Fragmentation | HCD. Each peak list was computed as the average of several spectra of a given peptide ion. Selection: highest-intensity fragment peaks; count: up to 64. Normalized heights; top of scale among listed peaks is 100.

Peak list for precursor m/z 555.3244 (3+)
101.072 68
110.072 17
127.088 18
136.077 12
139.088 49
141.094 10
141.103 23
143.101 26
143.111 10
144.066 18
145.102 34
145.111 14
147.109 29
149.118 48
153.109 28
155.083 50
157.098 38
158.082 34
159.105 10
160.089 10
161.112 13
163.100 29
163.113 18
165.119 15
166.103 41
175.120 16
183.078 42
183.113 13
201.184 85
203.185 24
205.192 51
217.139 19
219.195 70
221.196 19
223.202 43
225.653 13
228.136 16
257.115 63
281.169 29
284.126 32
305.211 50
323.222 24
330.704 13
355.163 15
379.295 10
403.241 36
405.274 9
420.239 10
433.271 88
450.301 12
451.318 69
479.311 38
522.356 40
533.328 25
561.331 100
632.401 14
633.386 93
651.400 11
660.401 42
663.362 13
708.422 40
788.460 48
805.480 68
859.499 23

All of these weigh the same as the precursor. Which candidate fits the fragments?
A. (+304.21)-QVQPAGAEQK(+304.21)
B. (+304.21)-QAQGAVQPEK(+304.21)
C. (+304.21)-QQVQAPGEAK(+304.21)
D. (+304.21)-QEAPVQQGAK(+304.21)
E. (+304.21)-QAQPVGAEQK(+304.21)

Select C ((+304.21)-QQVQAPGEAK(+304.21)). For the b and y ions, the match counts are 4 for A, 5 for B, 11 for C, 3 for D and 3 for E.

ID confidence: almost certain, 99%
Peak annotations:
m/z 101.072: imm Q
m/z 284.126: int PGE
m/z 305.211: whole tag
m/z 355.163: int APGE
m/z 403.241: y5++
m/z 405.274: a1
m/z 433.271: b1
m/z 451.318: y1
m/z 522.356: y2
m/z 561.331: b2
m/z 632.401: a3
m/z 633.386: y3-H2O
m/z 651.400: y3
m/z 660.401: b3
m/z 708.422: y4
m/z 788.460: b4
m/z 805.480: y5
m/z 859.499: b5